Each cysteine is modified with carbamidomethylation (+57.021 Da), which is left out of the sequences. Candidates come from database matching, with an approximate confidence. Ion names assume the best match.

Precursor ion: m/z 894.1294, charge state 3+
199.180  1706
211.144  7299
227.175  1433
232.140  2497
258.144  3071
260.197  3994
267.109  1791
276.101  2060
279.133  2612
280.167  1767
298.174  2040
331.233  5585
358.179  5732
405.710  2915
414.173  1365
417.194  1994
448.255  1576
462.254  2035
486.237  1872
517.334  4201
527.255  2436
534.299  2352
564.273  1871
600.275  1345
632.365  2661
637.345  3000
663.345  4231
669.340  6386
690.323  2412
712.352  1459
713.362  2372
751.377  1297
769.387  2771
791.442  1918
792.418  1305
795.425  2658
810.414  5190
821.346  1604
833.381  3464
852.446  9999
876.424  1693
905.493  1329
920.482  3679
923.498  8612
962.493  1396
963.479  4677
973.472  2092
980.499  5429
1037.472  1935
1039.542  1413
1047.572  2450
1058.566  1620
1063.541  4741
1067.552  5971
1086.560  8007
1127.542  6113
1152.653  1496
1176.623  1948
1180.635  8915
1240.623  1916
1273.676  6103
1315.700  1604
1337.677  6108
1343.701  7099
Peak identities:
m/z 852.446: y8
m/z 1180.635: b11
m/z 211.144: IP internal
m/z 1343.701: b12
m/z 669.340: y12^2
m/z 1127.542: y10
m/z 1337.677: y12
m/z 1273.676: y12-CH4SO
m/z 1067.552: b10
m/z 358.179: PLM[Oxidation] internal
m/z 331.233: y3
m/z 980.499: y9
m/z 1063.541: y18^2
m/z 963.479: y9-NH3
m/z 663.345: b12-H2O^2
m/z 517.334: y5
m/z 260.197: y2
m/z 920.482: b9
m/z 258.144: b3
m/z 637.345: y12-CH4SO^2
m/z 632.365: y6
m/z 795.425: y7
m/z 534.299: PISVH internal
m/z 276.101: M[Oxidation]Q internal
m/z 298.174: PIS internal
m/z 1176.623: y11-CH4SO
m/z 791.442: b8
m/z 1240.623: y11
m/z 486.237: PLM[Oxidation]Q internal
m/z 564.273: y10^2
m/z 267.109: HE internal
m/z 280.167: PIS-H2O internal
m/z 1315.700: a12
m/z 962.493: y9-H2O
First choice: SGIPISVHEFLYPLM[Oxidation]QGYDSVALK [99%]
Molecular formula: C124H190N28O36S
Monoisotopic mass: 2679.3618 Da
Matched intensity: 65%
Backbone bonds with an ion: 16 of 23
Residues the ladder does not order: S1-I3, P4-S6, V7-H8, S20-V21, L23-K24

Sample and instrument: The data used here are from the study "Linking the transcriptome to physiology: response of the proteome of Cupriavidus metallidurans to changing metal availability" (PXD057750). The sample analysed here came from Cupriavidus metallidurans CH34. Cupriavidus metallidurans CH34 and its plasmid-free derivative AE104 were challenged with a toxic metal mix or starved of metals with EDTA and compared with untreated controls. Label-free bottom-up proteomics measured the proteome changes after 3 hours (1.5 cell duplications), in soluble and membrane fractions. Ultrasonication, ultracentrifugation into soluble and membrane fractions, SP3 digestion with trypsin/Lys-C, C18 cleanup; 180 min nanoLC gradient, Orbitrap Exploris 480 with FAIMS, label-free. Sample conditions: medium: Tris-buffered mineral salt medium with sodium gluconate. Protease: trypsin. The peptide ions were fragmented by HCD; the mass spectrometer was Orbitrap Exploris 480.